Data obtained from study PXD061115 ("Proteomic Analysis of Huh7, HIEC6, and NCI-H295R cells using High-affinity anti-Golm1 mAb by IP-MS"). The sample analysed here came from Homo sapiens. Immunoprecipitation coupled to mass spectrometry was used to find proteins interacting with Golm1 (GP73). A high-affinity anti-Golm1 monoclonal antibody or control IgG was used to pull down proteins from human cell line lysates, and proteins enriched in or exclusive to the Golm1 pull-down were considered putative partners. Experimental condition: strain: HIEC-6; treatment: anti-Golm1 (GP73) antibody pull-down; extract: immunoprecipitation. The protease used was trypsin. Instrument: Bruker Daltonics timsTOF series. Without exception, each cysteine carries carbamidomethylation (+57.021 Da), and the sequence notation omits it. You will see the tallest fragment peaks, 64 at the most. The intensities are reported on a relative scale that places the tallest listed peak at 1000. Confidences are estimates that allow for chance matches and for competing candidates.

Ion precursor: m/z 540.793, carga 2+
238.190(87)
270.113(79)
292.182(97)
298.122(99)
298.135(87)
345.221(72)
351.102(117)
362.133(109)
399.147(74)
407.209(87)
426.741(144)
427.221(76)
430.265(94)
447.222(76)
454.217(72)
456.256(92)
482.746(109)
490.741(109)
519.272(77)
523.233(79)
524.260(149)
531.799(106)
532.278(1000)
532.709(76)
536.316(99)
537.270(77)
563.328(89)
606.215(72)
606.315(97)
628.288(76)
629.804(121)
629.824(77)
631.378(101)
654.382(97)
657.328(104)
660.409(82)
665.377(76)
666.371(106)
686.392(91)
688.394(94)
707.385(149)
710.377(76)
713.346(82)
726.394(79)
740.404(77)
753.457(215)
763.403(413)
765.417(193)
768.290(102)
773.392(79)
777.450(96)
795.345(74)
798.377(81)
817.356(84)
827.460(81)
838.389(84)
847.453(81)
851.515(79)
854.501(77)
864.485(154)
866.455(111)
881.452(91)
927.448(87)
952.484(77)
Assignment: no confident match